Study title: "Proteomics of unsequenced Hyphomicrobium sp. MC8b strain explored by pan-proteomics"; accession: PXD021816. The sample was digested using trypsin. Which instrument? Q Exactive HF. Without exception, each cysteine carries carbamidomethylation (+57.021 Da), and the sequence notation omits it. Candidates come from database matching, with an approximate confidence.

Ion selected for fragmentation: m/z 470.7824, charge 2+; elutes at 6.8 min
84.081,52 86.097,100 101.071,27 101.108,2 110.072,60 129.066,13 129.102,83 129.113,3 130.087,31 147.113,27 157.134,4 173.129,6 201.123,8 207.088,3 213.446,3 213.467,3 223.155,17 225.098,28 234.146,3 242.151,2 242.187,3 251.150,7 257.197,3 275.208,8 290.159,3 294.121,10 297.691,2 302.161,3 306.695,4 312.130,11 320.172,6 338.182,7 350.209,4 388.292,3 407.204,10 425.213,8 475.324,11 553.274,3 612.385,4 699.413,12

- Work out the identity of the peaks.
  y1 = 147.11 | y2 = 275.21 | y3 = 388.29 | y4 = 475.32 | y5 = 612.39 | y5(2+) = 306.70 | y6 = 699.41 | y6(2+) = 350.21 | b2 = 129.07 | b3 = 242.15 | b6 = 553.27 | y1-18 = 129.10 | y1-17 = 130.09 | y2-18 = 257.20 | y5-18(2+) = 297.69 | a2 = 101.07 | internal LS-28 = 173.13 | internal LS = 201.12 | internal SH-18 = 207.09 | internal SH = 225.10 | internal LK = 242.19 | internal SHS-18 = 294.12 | internal SHS = 312.13 | internal LSH-18 = 320.17 | internal LSH = 338.18 | internal LSHS = 425.21 | immonium K-17 = 84.08 | immonium L/I = 86.10 | immonium K = 101.11 | immonium H = 110.07

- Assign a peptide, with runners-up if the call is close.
  GALSHSLKK
Posterior probability: 99%

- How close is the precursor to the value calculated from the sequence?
  Against the calculated m/z of 470.7824, the error is +0.1 ppm.

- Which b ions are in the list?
  b2, b3 and b6.